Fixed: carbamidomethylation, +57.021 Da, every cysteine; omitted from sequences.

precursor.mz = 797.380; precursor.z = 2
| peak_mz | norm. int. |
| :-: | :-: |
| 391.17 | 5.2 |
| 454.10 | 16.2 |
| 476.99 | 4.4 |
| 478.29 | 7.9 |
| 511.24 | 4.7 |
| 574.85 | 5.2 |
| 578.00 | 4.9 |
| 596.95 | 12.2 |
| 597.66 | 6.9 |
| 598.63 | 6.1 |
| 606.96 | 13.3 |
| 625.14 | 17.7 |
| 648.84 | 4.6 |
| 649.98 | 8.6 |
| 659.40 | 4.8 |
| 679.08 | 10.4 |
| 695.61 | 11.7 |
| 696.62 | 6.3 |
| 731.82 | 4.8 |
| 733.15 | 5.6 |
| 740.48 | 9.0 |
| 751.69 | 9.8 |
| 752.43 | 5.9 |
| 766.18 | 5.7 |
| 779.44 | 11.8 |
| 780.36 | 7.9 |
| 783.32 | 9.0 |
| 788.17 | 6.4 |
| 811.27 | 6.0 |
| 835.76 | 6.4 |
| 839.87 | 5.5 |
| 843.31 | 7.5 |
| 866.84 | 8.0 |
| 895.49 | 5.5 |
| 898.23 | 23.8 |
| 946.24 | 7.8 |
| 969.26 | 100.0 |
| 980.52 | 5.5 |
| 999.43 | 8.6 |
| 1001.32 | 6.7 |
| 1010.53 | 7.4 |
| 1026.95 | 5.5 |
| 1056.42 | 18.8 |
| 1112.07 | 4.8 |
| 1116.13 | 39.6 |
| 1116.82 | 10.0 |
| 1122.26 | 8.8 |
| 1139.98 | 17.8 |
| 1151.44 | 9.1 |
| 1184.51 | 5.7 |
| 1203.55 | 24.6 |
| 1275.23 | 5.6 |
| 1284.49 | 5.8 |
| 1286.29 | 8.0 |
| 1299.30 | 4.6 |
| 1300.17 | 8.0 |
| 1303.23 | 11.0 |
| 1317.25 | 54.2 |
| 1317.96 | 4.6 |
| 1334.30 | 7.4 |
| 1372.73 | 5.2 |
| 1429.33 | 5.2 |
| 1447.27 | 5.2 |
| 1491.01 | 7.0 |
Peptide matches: {"IYNSFADSEIYSGK": 0.99}
Mods: none | Chemical formula: C72H104N16O25 | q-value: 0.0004 | From protein: Putative dehydrogenase (C8U37_11045, A0A2T5IJY0) | Location: 231-244 | Precursor neutral mass: 1592.745 Da | Residues whose order the peaks leave open: I1-Y2, A6-D7, S8-I10, S12-K14
Peak assignments:
b3	391.17
y4	454.10
a5	596.95
b5-H2O	606.96
b5	625.14
b6-NH3 or y6-NH3	679.08
y7-NH3	766.18
y7	783.32
prec-H2O++	788.17
b7	811.27
y8 or b8	898.23
y9	969.26
y10	1116.13
b10-H2O	1122.26
y11	1203.55
b11-NH3	1286.29
y12-H2O	1299.30
b11	1303.23
y12	1317.25
b13-H2O	1429.33

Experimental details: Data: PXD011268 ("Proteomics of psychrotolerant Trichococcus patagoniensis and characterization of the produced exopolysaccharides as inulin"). Origin (species): Trichococcus patagoniensis. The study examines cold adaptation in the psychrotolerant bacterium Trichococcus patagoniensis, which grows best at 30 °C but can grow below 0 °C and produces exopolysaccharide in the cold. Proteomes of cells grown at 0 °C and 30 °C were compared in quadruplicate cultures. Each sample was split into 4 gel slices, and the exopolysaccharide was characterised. Sample details: strain: DSM 18806T; material: cells; treatment: growth at 0 °C; extract: French press lysate, in-gel tryptic digest; fraction: gel slice c. Enzyme used for proteolysis: trypsin. Instrument: LTQ Orbitrap; fragmentation: CID. Fragment masses are of low resolution, good to about 0.5 m/z.